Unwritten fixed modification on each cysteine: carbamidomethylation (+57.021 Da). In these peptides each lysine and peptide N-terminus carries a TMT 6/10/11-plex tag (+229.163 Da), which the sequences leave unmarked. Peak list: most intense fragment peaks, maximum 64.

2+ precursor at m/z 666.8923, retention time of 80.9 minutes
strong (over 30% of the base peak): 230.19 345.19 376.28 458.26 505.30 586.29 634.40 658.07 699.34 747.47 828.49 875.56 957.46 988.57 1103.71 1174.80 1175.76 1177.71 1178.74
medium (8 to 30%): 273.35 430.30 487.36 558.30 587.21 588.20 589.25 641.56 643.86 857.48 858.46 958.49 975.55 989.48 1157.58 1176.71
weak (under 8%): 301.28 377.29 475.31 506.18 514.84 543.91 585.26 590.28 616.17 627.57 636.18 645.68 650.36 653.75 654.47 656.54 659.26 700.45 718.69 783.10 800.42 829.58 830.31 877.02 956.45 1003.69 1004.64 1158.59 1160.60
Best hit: DLQLEEK
How sure: near certain
Modifications: only the fixed ones
Matched intensity: 63%
Protein match: Cilia- and flagella-associated protein 58 (PAPYR_8556, A0ABQ8UAD3)
Protein positions: 791-797
Labelled peaks: y1 376.28, y2 505.30, y3 634.40, y4 747.47, y5 875.56, y6 988.57, b1 345.19, b2 458.26, b3 586.29, b4 699.34, b5 828.49, b6 957.46, y2-H2O 487.36, y5-H2O 857.48, y5-NH3 858.46, a2 430.30, a3 558.30, a5 800.42, prec-H2O++ 658.07, y1 isotope 377.29, y2 isotope 506.18, b3 isotope 587.21, b4 isotope 700.45, b5 isotope 829.58, b6 isotope 958.49, y6 isotope 989.48

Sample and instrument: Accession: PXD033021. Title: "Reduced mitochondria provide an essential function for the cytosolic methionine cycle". The material is from Paratrimastix pyriformis. The sample: material: cells; tmt channels: differential centrifugation subcellular fractions (LOPIT). The proteins were cleaved with trypsin. Spectra were acquired by CID fragmentation; the instrument was Orbitrap Fusion. Fragment tolerance: 0.5 m/z.